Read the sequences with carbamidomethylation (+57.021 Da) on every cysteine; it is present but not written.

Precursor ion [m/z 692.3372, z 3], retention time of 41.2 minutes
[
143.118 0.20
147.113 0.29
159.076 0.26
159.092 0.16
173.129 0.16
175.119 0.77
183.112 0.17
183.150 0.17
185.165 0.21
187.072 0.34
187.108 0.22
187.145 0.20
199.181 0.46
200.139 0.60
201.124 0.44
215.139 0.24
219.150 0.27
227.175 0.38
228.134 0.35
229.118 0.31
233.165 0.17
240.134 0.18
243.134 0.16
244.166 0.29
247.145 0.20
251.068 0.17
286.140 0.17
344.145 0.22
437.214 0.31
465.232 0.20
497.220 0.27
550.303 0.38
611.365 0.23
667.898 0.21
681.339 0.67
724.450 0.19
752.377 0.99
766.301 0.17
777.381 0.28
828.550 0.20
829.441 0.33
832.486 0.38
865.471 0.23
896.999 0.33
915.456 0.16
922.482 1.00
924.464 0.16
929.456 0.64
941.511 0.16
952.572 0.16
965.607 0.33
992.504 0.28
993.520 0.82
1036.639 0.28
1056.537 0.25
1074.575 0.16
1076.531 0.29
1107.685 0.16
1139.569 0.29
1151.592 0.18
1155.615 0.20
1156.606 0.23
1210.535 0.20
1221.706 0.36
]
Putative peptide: NIKEEYM[+15.9949]SAAGLAMLFDR 0.99
Calculated mass: 2073.9863 Da | Backbone bonds with an ion: 11 of 17 | Protein match: EF-hand domain-containing protein (pdam_00003990, A0A3M6TE70) | Location: 428-445 | Precursor neutral mass: 2073.990 Da | Order not fixed by the main ion series: N1-I2, K3-Y6, S8-A9, F16-D17
Interpreted peaks: 922.482 = y8, 752.377 = y6, 993.520 = y9, 175.119 = y1, 681.339 = y5, 200.139 = a2, 550.303 = y4, 228.134 = b2, 437.214 = y3, 777.381 = b6, 497.220 = b8-H2O²⁺, 1210.535 = b11, 1151.592 = y11

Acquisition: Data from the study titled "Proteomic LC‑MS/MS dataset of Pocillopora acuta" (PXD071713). The sample was sourced from Pocillopora acuta. Recorded for this sample: material: whole larvae (pool of 10); time: stage 4 settler. The peptides come from proteins digested with trypsin. Note that the data were acquired on Q Exactive HF with HCD fragmentation.